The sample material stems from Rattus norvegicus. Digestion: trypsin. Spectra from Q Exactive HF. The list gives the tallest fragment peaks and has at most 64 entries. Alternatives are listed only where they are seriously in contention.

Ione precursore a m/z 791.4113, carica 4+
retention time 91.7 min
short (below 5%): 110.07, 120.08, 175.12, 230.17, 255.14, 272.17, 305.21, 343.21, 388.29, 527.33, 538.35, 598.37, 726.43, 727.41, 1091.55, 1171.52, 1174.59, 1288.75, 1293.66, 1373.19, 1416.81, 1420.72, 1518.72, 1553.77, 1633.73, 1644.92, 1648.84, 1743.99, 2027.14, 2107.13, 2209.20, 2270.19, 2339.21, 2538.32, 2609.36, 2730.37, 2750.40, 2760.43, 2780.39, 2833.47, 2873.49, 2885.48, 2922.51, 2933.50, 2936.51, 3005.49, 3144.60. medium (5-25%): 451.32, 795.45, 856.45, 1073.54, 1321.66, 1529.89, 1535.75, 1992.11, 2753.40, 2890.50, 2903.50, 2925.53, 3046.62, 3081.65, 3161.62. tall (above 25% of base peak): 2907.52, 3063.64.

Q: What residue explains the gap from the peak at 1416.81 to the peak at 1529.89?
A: The gap equals 113.08 and corresponds to leucine or isoleucine (L/I), which has a residue mass of 113.08.

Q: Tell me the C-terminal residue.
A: The residue is arginine (R).

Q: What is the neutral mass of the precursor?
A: The calculation (m/z − 1.00728) × 4 returns 3161.616 Da.

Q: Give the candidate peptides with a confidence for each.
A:
#1 [TMTpro]-RQHS[Phospho]YDTFVDLQK[TMTpro]EEAALAPR - 99%

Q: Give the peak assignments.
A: [(175.12, "y1"), (272.17, "y2"), (343.21, "y3"), (527.33, "y5"), (598.37, "y6"), (727.41, "y7"), (856.45, "y8"), (1288.75, "y9"), (1416.81, "y10"), (1529.89, "y11"), (1644.92, "y12"), (1743.99, "y13"), (1992.11, "y15"), (2107.13, "y16"), (2270.19, "y17"), (726.43, "b3"), (1171.52, "b6"), (1633.73, "b10"), (255.14, "y2-NH3"), (2339.21, "y18-H3PO4"), (795.45, "b4-H3PO4"), (1073.54, "b6-H3PO4"), (1174.59, "b7-H3PO4"), (1321.66, "b8-H3PO4"), (1420.72, "b9-H3PO4"), (1535.75, "b10-H3PO4"), (1648.84, "b11-H3PO4"), (2209.20, "b13-H3PO4"), (2538.32, "b16-H3PO4"), (2609.36, "b17-H3PO4"), (110.07, "immonium H"), (120.08, "immonium F"), (305.21, "tag ion")]

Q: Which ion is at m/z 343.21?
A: m/z 343.21, ion y3, the last 3 residues (APR), charge 1+.

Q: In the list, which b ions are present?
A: b3, b6 and b10.

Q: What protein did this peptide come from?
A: Glutamate receptor ionotropic, NMDA 2B (Grin2b, Q00960), residues 1300 to 1320.

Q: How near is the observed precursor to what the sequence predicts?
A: The calculated m/z equals 791.4112; accordingly, the error equals +0.2 ppm.